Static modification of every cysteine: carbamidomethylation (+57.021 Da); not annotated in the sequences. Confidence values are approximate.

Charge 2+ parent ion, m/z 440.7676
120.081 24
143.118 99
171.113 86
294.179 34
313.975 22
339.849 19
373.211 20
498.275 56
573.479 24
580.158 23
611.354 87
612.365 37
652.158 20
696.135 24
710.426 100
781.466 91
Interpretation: VAVIGFFK, secure
Theoretical neutral mass: 879.5218 Da | Intensity explained: 75% | Backbone bonds with an ion: 5 of 7 | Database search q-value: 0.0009 | Protein: Protein disulfide-isomerase (P4HB, P07237) | Position in protein: 155-162 | Measured neutral mass: 879.521 Da
Peaks accounted for: 120.081 [Imm-F]; 143.118 [a2]; 171.113 [b2]; 294.179 [y2]; 498.275 [y4]; 611.354 [y5]; 710.426 [y6]; 781.466 [y7]

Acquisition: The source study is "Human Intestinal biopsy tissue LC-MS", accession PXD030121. The sample comes from Homo sapiens. Sample details: material: colon biopsy tissue; clinical group: severe ulcerative colitis; treatment: none (no infliximab history). The sample was digested using trypsin. Spectra from Orbitrap Exploris 480, fragmentation method HCD.